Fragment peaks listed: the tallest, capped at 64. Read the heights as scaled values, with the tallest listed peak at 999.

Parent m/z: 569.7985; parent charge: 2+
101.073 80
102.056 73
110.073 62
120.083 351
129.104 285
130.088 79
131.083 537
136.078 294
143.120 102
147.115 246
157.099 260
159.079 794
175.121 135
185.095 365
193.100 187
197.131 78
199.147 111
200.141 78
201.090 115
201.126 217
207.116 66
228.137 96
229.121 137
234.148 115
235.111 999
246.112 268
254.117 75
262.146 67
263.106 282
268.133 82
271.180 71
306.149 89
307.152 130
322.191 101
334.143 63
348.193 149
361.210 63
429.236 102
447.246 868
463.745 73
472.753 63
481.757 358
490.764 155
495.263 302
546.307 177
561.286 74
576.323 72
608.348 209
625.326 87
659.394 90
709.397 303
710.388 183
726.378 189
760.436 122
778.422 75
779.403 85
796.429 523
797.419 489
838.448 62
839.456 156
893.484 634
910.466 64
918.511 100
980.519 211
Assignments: 147.115 (y1), 234.148 (y2), 348.193 (y3), 495.263 (y4), 608.348 (y5), 709.397 (y6), 796.429 (y7), 893.484 (y8), 447.246 (y8++), 980.519 (y9), 490.764 (y9++), 159.079 (b2), 246.112 (b3), 129.104 (y1-H2O), 130.088 (y1-NH3), 778.422 (y7-H2O), 779.403 (y7-NH3), 481.757 (y9-H2O++), 131.083 (a2), 561.286 (precursor-NH3++), 157.099 (int. SP-CO), 185.095 (int. SP), 120.083 (Imm-F)
Ranking:
  SASPSTLFNSK, probability 99%
Modifications: none
Monoisotopic mass: 1137.5666 Da
Error: +13.9 ppm
Share of listed intensity explained: 55%
Bonds covered: 9 of 10
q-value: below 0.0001
Residues whose order the peaks leave open: S1-A2

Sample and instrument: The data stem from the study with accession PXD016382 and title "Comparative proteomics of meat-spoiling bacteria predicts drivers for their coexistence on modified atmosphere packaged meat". Experimental condition: material: bacterial cells; medium: meat simulation medium; time: exponential growth phase. Proteins were proteolysed with trypsin. Recorded with HCD fragmentation (instrument: Q Exactive HF-X).